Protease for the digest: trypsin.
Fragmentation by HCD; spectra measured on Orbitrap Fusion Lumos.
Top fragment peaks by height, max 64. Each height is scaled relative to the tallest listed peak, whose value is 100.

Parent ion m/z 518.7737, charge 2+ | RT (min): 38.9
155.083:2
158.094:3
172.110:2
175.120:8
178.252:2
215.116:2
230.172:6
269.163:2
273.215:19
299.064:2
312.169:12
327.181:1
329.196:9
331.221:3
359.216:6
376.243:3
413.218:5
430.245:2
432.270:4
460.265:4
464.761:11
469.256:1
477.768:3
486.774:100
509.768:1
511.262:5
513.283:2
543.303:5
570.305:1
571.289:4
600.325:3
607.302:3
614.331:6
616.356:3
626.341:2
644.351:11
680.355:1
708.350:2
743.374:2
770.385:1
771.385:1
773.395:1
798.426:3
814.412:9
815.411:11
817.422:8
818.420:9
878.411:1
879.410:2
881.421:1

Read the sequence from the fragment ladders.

Precursor (2+) at m/z 518.7737: neutral mass 1035.533 Da.

y ladder as read from the C-terminus, with water plus a proton (19.018) as the base:
y1 175.120: +156.102 = R
y3 329.196: +154.076 = a mass that would fit G + P
y4 430.245: +101.049 = T
Last y ion to whole peptide (MH+): 606.30 = a gap (residues unknown)

b series, N-terminal end first, starting from the mass of a proton (1.007):
b1 359.216: +358.209 = E with the terminal +229.16
b2 460.265: +101.049 = T
b3 607.302: +147.037 = M(+15.99)
b4 708.350: +101.048 = T
Delta (MH+ - H2O - last b): 310.18 = a gap (residues unknown)

Together the steps give [TMT6plex]-ETM[Oxidation]T{154.076}R, with each open stretch written as its mass.

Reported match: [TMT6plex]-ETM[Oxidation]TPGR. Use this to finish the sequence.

154.076: PG, 154.074 by calculation
Total: 1035.522 Da calculated, 1035.533 Da from the precursor.

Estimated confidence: 0.99
Ions assigned: 486.774 -> p-CH4SO++, 312.169 -> y3-NH3, 644.351 -> b4-CH4SO, 329.196 -> y3, 175.120 -> y1, 230.172 -> cleaved tag, 614.331 -> y6-CH4SO, 359.216 -> b1, 543.303 -> b3-CH4SO, 413.218 -> y4-NH3, 460.265 -> b2, 432.270 -> a2, 158.094 -> y1-NH3, 331.221 -> a1, 798.426 -> b6-CH4SO, 607.302 -> b3, 708.350 -> b4, 430.245 -> y4, 513.283 -> y5-CH4SO, 215.116 -> y2-NH3, 680.355 -> a4, 509.768 -> p-H2O++